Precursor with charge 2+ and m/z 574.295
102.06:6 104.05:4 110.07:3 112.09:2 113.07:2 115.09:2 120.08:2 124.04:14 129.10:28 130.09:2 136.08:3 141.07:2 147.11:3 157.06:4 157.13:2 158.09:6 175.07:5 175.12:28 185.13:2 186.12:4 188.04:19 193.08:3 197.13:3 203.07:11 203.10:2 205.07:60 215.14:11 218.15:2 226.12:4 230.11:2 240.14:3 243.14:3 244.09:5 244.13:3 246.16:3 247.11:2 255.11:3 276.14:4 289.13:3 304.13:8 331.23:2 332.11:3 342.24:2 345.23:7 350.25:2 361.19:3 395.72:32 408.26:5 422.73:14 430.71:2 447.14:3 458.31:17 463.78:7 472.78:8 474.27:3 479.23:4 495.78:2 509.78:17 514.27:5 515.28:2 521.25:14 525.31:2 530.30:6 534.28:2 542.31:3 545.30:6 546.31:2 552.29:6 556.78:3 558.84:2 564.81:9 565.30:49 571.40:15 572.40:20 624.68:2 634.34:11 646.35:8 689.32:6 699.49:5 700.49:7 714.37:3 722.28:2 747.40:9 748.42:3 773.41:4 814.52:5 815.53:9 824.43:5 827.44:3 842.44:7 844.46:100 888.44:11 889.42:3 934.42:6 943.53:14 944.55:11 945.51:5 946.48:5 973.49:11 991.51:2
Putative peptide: GM[+15.9949]VPTTAIGER
P(correct): 0.99
Monoisotopic mass: 1146.5703 Da | Bonds covered: 8 of 10 | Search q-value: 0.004 | Specificity: one end was not made by the enzyme
Annotation: y8 844.46 | b2 205.07 | precursor-H2O^2 565.30 | y1 175.12 | y9 943.53 | y8^2 422.73 | y7 747.40 | b3 304.13 | y6 646.35 | y1-NH3 158.09 | Imm-E 102.06 | y5 545.30 | a3 276.14 | Imm-M 104.05 | y4 474.27 | b3-CH4SO 240.14 | y8-NH3 827.44 | y3 361.19 | Imm-R-NH3 112.09 | b2-CH4SO 141.07

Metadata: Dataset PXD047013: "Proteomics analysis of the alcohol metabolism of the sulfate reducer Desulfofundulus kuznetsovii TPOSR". The sample was prepared from Desulfofundulus sp. TPOSR. Recorded for this sample: strain: TPOSR (DSM 110707); genome: GCF_011393055.1; material: cells; treatment: methanol (20 mM) as electron donor; time: mid-exponential phase. Digest: trypsin. Acquisition details: instrument Orbitrap Exploris 480, fragmentation HCD.